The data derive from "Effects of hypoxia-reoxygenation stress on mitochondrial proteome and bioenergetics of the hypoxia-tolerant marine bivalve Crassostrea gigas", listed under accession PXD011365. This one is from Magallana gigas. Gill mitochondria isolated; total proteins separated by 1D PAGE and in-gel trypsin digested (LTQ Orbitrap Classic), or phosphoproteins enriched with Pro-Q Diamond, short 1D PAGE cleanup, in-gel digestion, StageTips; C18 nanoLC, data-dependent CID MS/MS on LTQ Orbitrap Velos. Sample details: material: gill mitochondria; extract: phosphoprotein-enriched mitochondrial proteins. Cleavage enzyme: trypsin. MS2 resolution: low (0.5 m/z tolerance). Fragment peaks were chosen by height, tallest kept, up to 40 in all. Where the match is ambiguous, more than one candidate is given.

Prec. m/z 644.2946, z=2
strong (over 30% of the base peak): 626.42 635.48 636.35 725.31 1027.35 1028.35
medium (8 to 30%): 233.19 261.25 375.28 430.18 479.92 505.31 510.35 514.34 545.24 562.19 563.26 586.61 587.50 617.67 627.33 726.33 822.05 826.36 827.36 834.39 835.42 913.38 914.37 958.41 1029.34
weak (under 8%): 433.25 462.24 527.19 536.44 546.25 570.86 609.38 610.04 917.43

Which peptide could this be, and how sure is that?
FLNSTYEDGNK, confident, 99%

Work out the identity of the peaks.
233.19 a2 | 261.25 y2 or b2 | 375.28 b3 | 433.25 y4 | 462.24 b4 | 514.34 y9++ | 545.24 b5-H2O or y5-NH3 | 562.19 y5 | 570.86 y10++ | 635.48 p-H2O++ | 725.31 y6 | 826.36 y7 | 827.36 y7 M+1 | 913.38 y8 | 914.37 y8 M+1 | 1027.35 y9 | 1028.35 y9 M+1

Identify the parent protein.
non-specific serine/threonine protein kinase (A0A8W8LZX8), residues 349 to 359 (shared; other genes: 5).

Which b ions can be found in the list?
b3 and b4.

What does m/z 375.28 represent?
m/z 375.28 is identified as b3, representing the first 3 residues (FLN), charge 1+.

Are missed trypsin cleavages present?
No missed cleavages.